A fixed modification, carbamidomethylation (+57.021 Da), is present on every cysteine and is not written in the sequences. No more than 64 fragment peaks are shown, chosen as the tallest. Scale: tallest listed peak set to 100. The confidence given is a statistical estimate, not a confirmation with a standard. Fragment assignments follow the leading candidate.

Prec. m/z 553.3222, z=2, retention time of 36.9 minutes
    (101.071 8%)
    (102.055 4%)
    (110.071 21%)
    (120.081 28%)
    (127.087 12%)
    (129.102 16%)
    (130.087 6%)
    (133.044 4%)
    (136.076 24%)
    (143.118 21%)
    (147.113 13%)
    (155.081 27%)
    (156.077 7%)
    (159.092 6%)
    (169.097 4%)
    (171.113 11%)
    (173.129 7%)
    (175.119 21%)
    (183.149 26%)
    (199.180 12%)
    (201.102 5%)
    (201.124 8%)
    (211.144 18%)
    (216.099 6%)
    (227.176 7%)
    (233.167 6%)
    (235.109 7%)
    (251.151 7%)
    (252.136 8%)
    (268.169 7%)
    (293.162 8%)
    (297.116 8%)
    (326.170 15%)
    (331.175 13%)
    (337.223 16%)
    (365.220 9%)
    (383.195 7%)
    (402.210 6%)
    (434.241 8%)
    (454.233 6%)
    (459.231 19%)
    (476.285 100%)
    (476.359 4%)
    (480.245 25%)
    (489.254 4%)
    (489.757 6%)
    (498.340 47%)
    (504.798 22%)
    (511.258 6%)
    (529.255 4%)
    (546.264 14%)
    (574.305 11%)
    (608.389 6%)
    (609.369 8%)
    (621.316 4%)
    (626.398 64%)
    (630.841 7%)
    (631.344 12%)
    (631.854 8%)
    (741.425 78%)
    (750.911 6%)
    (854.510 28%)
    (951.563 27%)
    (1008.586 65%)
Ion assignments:
- 101.071: Q immonium
- 127.087: a_2
- 155.081: b_2
- 175.119: y_1
- 183.149: internal-PL-28
- 199.180: internal-LL-28
- 211.144: internal-PL
- 227.176: internal-LL
- 252.136: b_3
- 268.169: internal-GPL
- 326.170: internal-PLD
- 337.223: a_4
- 365.220: b_4
- 383.195: internal-GPLD
- 454.233: internal-PLDQ
- 476.285: y_8(2+)
- 480.245: b_5
- 498.340: y_4
- 504.798: y_9(2+)
- 609.369: y_5-17
- 626.398: y_5
- 741.425: y_6
- 854.510: y_7
- 951.563: y_8
- 1008.586: y_9
Proposed peptides:
  PGPLDQPLLR | 99%
Formula: C50H84N14O14 | Error: +0.6 ppm | Matched intensity: 65% | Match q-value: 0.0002 | Residues whose order the peaks leave open: P7-L9

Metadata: Sample details: run type: standard; material: synthetic tryptic peptide pool. Mass spectrometer Orbitrap Fusion ETD, fragmentation HCD. Source: synthetic peptides.